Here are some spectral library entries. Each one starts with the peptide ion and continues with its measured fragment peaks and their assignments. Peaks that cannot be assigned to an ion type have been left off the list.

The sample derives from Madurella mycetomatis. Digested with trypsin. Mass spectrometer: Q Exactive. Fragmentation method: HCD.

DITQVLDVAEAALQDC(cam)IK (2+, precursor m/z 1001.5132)
pic 147.113 intensité 9 [y1]
pic 201.087 intensité 13 [AE internal]
pic 201.123 intensité 100 [a2]
pic 212.103 intensité 18 [TQ-H2O internal]
pic 228.135 intensité 9 [QV internal]
pic 229.118 intensité 72 [b2]
pic 230.113 intensité 97 [TQ internal]
pic 242.151 intensité 9 [LQ internal]
pic 244.092 intensité 9 [QD internal]
pic 260.197 intensité 8 [y2]
pic 272.123 intensité 16 [AEA internal]
pic 276.065 intensité 13 [DC(cam) internal]
pic 312.156 intensité 41 [b3-H2O]
pic 325.188 intensité 9 [ITQ-H2O internal]
pic 328.187 intensité 16 [VLD internal]
pic 329.183 intensité 39 [TQV internal]
pic 330.167 intensité 24 [b3]
pic 343.162 intensité 14 [AEAA internal]
pic 343.199 intensité 11 [ITQ internal]
pic 357.175 intensité 14 [LQD internal]
pic 385.210 intensité 8 [EAAL internal]
pic 404.122 intensité 7 [QDC(cam) internal]
pic 415.181 intensité 9 [DVAE internal]
pic 420.227 intensité 39 [y3]
pic 440.214 intensité 35 [b4-H2O]
pic 456.247 intensité 11 [QVLD internal]
pic 458.227 intensité 42 [b4]
pic 535.255 intensité 43 [y4]
pic 539.281 intensité 15 [b5-H2O]
pic 540.268 intensité 13 [b5-NH3]
pic 557.298 intensité 38 [b5]
pic 646.290 intensité 29 [y5-NH3]
pic 663.311 intensité 34 [y5]
pic 776.395 intensité 42 [y6]
pic 847.442 intensité 28 [y7]
pic 918.469 intensité 36 [y8]
pic 1047.513 intensité 20 [y9]
pic 1118.562 intensité 45 [y10]
pic 1217.622 intensité 18 [y11]
pic 1218.618 intensité 20 [y11 isotope]
pic 1332.656 intensité 27 [y12]
pic 1445.718 intensité 31 [y13]
Confidence in the match: very strong

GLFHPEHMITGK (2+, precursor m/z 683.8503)
pic 143.118 intensité 29 [a2]
pic 147.113 intensité 64 [y1]
pic 171.113 intensité 24 [b2]
pic 186.123 intensité 26 [y2-H2O]
pic 204.135 intensité 100 [y2]
pic 305.183 intensité 94 [y3]
pic 364.163 intensité 72 [HPE internal]
pic 382.192 intensité 24 [HMI internal]
pic 455.240 intensité 49 [b4]
pic 495.202 intensité 83 [PEHM internal]
pic 818.397 intensité 92 [b7]
pic 912.455 intensité 84 [y8]
Confidence in the match: very strong

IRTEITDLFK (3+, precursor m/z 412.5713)
pic 147.113 intensité 21 [y1]
pic 217.081 intensité 14 [TD internal]
pic 253.166 intensité 36 [b2-NH3]
pic 270.194 intensité 13 [b2]
pic 294.182 intensité 29 [y2]
pic 330.167 intensité 16 [ITD internal]
pic 371.241 intensité 15 [b3]
pic 472.289 intensité 34 [a4]
pic 500.283 intensité 100 [b4]
pic 522.294 intensité 20 [y4]
pic 613.368 intensité 17 [b5]
Confidence in the match: very strong